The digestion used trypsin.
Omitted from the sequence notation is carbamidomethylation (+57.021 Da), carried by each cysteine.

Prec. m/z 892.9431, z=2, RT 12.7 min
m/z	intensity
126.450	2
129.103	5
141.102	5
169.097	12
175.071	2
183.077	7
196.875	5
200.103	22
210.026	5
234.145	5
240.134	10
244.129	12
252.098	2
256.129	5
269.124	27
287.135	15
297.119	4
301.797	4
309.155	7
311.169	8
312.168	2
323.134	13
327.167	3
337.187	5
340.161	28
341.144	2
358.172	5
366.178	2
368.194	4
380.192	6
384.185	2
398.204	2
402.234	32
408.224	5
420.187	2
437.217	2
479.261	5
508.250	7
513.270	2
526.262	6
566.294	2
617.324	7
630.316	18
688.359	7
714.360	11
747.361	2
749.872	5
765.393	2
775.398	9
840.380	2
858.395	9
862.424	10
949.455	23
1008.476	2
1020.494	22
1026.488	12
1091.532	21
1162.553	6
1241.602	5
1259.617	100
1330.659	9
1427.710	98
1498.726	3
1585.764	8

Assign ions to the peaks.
{"129.10": "y1-H2O", "141.10": "int(AP-CO)", "169.10": "int(AP)", "175.07": "int(SS)", "183.08": "b2-NH3", "200.10": "b2", "234.15": "y2", "240.13": "int(APA)", "256.13": "int(SAP)", "269.12": "b3-H2O", "287.14": "b3", "311.17": "int(APAA)", "327.17": "int(SAPA)", "337.19": "int(APAP)", "340.16": "b4-H2O", "341.14": "b4-NH3", "358.17": "b4", "384.19": "int(QSAP)", "398.20": "int(PAAAS)", "402.23": "y4", "408.22": "int(PAPAA)", "437.22": "b5-H2O", "479.26": "int(PAPAAA)", "508.25": "b6-H2O", "513.27": "y5-NH3", "526.26": "b6", "617.32": "y6", "630.32": "y14^2", "688.36": "y7", "714.36": "y16^2", "749.87": "y17^2", "765.39": "b9", "775.40": "y8", "862.42": "y9", "949.46": "y10", "1020.49": "y11", "1091.53": "y12", "1241.60": "y14-H2O", "1259.62": "y14", "1330.66": "y15", "1427.71": "y16", "1585.76": "y18"}

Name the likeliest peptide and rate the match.
AQSAPAPAAASSSASQPASK
Certainty: very strong
Other candidates: n/a